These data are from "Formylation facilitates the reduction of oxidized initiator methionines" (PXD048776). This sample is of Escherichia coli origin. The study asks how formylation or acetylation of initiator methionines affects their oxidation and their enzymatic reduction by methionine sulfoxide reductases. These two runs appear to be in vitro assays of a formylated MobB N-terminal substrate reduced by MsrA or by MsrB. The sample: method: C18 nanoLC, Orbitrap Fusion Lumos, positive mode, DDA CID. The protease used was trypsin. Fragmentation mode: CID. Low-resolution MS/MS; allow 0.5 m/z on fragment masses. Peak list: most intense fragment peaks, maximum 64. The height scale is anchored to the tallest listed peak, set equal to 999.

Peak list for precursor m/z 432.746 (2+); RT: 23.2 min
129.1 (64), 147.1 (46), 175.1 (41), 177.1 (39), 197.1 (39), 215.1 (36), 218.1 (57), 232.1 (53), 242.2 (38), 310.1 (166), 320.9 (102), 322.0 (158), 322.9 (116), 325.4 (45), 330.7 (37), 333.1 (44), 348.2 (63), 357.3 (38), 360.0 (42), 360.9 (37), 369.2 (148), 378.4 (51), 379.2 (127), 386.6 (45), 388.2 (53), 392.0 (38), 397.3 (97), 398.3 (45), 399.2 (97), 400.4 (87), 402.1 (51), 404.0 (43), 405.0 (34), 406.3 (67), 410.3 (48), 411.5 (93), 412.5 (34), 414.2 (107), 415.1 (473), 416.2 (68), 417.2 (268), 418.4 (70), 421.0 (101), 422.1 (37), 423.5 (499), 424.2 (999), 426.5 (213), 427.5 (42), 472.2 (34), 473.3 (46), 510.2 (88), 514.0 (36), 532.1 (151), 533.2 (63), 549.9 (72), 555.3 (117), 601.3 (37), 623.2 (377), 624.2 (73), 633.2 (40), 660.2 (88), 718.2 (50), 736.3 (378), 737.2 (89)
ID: KLLAEM[+31.9898]K
Conf.: strong
Could also be: none
Modifications: dioxidation on M6
Monoisotopic mass: 863.4786 Da
Intensity explained: 27%
Cleavages seen: 5 of 6
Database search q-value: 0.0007
Organism: Escherichia coli
Observed mass: 863.477 Da
Stretches of unproven order: A4-E5
Fragment annotation:
129.1 64 y1-H2O
147.1 46 y1
175.1 41 n/a
177.1 39 n/a
197.1 39 n/a
215.1 36 n/a
218.1 57 n/a
232.1 53 n/a
242.2 38 b2
310.1 166 y2
320.9 102 n/a
322.0 158 n/a
322.9 116 n/a
325.4 45 n/a
330.7 37 n/a
333.1 44 n/a
348.2 63 n/a
357.3 38 n/a
360.0 42 n/a
360.9 37 n/a
369.2 148 n/a
378.4 51 n/a
379.2 127 n/a
386.6 45 n/a
388.2 53 n/a
392.0 38 n/a
397.3 97 n/a
398.3 45 n/a
399.2 97 n/a
400.4 87 n/a
402.1 51 n/a
404.0 43 n/a
405.0 34 n/a
406.3 67 n/a
410.3 48 n/a
411.5 93 n/a
412.5 34 n/a
414.2 107 n/a
415.1 473 n/a
416.2 68 n/a
417.2 268 n/a
418.4 70 n/a
421.0 101 n/a
422.1 37 n/a
423.5 499 prec-H2O^2+
424.2 999 n/a
426.5 213 n/a
427.5 42 n/a
472.2 34 n/a
473.3 46 n/a
510.2 88 y4
514.0 36 n/a
532.1 151 n/a
533.2 63 n/a
549.9 72 n/a
555.3 117 b5
601.3 37 n/a
623.2 377 y5
624.2 73 y5 isotope
633.2 40 n/a
660.2 88 n/a
718.2 50 n/a
736.3 378 y6
737.2 89 y6 isotope